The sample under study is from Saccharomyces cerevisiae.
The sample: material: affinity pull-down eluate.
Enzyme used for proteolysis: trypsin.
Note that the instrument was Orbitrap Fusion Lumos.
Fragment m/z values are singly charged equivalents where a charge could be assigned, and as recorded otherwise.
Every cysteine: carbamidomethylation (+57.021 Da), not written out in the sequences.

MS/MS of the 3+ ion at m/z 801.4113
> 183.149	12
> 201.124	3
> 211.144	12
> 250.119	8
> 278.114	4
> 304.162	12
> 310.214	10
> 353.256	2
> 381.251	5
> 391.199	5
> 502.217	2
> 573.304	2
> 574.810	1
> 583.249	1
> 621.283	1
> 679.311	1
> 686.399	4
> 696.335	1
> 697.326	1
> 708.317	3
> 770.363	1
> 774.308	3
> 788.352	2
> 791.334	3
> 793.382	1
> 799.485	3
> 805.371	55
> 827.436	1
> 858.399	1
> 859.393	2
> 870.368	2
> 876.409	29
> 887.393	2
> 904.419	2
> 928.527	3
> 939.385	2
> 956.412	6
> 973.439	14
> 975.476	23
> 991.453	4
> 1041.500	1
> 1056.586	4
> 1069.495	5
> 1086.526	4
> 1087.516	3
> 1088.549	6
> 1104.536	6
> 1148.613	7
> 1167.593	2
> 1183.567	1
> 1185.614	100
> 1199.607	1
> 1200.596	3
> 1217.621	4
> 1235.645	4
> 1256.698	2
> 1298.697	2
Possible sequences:
* NYINDNGLSLIPLVAPSTTDER (confidence 0.99)
Modified residues: none
Error: -0.2 ppm
Intensity explained: 83%
Backbone bonds with an ion: 13 of 21
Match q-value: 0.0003
Residues the ladder does not order: N1-Y2, N4-G7, P12-L13, T18-D20, E21-R22
Fragment matches:
- y(2), 304.162
- y(5), 621.283
- y(6), 708.317
- y(7), 805.371
- y(8), 876.409
- y(9), 975.476
- y(11), 1185.614
- y(12), 1298.697
- b(2), 278.114
- b(3), 391.199
- b(7), 791.334
- b(8), 904.419
- b(9), 991.453
- b(10), 1104.536
- b(11), 1217.621
- y(8)-H2O, 858.399
- y(11)-H2O, 1167.593
- b(7)-NH3, 774.308
- b(8)-NH3, 887.393
- b(9)-H2O, 973.439
- b(10)-H2O, 1086.526
- b(10)-NH3, 1087.516
- b(11)-H2O, 1199.607
- b(11)-NH3, 1200.596
- a(2), 250.119
- IP-CO internal, 183.149
- LS internal, 201.124
- IP internal, 211.144
- PLV internal, 310.214
- PLVA internal, 381.251
- PSTTD internal, 502.217